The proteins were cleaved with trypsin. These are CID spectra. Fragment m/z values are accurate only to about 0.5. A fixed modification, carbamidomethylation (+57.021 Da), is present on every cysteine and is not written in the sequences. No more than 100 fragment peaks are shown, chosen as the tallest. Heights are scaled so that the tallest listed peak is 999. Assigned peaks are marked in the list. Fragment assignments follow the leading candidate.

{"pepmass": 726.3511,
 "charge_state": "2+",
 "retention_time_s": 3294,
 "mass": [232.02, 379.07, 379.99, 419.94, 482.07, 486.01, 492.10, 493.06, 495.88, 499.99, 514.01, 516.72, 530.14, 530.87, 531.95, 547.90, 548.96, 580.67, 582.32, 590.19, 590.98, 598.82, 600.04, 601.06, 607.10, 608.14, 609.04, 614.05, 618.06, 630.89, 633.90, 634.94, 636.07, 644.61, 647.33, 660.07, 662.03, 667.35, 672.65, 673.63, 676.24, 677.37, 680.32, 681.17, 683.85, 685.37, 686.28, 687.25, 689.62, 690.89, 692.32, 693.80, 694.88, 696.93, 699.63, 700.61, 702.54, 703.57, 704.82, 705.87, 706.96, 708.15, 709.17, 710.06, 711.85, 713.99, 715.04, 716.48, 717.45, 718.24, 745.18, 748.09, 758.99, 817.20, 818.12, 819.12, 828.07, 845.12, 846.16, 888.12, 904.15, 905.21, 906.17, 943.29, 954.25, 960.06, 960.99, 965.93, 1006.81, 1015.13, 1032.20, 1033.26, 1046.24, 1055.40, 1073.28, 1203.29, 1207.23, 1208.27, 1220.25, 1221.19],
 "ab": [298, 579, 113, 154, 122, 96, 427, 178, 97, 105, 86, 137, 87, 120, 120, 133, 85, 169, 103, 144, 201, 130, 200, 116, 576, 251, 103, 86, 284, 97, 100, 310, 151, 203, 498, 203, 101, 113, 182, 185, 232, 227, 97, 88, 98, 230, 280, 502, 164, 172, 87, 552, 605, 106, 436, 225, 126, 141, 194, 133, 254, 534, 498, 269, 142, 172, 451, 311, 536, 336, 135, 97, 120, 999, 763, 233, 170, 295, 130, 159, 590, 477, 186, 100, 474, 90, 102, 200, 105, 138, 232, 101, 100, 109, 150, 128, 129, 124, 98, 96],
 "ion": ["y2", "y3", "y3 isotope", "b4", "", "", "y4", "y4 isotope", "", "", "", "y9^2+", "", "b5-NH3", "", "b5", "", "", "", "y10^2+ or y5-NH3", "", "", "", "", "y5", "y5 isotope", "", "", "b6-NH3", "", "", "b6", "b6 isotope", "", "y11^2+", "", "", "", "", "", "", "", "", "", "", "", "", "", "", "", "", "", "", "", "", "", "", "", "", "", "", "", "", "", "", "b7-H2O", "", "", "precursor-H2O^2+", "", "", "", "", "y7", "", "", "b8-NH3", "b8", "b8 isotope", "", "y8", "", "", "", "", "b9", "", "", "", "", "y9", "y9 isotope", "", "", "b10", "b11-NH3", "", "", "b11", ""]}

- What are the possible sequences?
  TGNM(ox)QSPIDLFGR
Estimated confidence: 99%

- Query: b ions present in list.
  b4, b5, b6, b8, b9, b10 and b11.

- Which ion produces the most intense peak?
  The peak at m/z 817.20 is the ion y7, which here means the last 7 residues (PIDLFGR), charge 1+.